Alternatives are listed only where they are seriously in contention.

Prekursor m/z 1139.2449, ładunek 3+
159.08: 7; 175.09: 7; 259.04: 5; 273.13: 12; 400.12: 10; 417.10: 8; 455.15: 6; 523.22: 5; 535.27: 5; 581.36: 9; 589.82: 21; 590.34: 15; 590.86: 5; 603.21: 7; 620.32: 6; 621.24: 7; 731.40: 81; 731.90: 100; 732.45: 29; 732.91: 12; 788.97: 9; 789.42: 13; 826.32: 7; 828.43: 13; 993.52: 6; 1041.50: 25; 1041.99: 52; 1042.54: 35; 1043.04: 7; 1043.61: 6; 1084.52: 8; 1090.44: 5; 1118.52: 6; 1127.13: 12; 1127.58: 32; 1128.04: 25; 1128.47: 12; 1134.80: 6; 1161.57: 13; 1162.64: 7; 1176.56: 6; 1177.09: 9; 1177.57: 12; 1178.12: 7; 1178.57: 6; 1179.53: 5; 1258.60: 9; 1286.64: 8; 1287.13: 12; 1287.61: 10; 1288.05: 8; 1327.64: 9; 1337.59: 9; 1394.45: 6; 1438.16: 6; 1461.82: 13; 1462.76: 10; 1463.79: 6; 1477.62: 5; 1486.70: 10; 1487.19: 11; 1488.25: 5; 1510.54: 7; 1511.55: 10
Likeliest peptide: GSNWPSNTGYVGNPGGFFN[Deamidated]GLLPPRPSVIGVTR
Confidence: 65%
Other possibilities: something else (confidence 35%)
Measured neutral mass: 3414.713 Da
Assignments:
159.08: 7 (immonium W); 175.09: 7 (y1); 259.04: 5 (b3); 273.13: 12 (y5 2+); 400.12: 10 (n/a); 417.10: 8 (a4); 455.15: 6 (n/a); 523.22: 5 (n/a); 535.27: 5 (n/a); 581.36: 9 (n/a); 589.82: 21 (y11 2+); 590.34: 15 (n/a); 590.86: 5 (n/a); 603.21: 7 (n/a); 620.32: 6 (n/a); 621.24: 7 (n/a); 731.40: 81 (y7); 731.90: 100 (y14 2+); 732.45: 29 (n/a); 732.91: 12 (n/a); 788.97: 9 (n/a); 789.42: 13 (y15 2+); 826.32: 7 (b8-H2O); 828.43: 13 (y8); 993.52: 6 (n/a); 1041.50: 25 (n/a); 1041.99: 52 (y20 2+); 1042.54: 35 (n/a); 1043.04: 7 (n/a); 1043.61: 6 (n/a); 1084.52: 8 (n/a); 1090.44: 5 (n/a); 1118.52: 6 (n/a); 1127.13: 12 (n/a); 1127.58: 32 (y22 2+); 1128.04: 25 (n/a); 1128.47: 12 (n/a); 1134.80: 6 (n/a); 1161.57: 13 (y11-NH3); 1162.64: 7 (y11-NH3 iso1); 1176.56: 6 (n/a); 1177.09: 9 (y23 2+); 1177.57: 12 (n/a); 1178.12: 7 (n/a); 1178.57: 6 (n/a); 1179.53: 5 (n/a); 1258.60: 9 (y24 2+); 1286.64: 8 (n/a); 1287.13: 12 (y25 2+); 1287.61: 10 (n/a); 1288.05: 8 (n/a); 1327.64: 9 (n/a); 1337.59: 9 (y26 2+); 1394.45: 6 (y27 2+); 1438.16: 6 (n/a); 1461.82: 13 (y14); 1462.76: 10 (y14 iso1); 1463.79: 6 (n/a); 1477.62: 5 (n/a); 1486.70: 10 (y29 2+); 1487.19: 11 (n/a); 1488.25: 5 (n/a); 1510.54: 7 (n/a); 1511.55: 10 (n/a)

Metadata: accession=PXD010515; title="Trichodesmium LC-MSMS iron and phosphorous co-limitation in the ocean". Organism: Trichodesmium erythraeum IMS101. Digestion was done with trypsin. Mass spectrometer used: Orbitrap Fusion. MS2 resolution: low (0.5 m/z tolerance).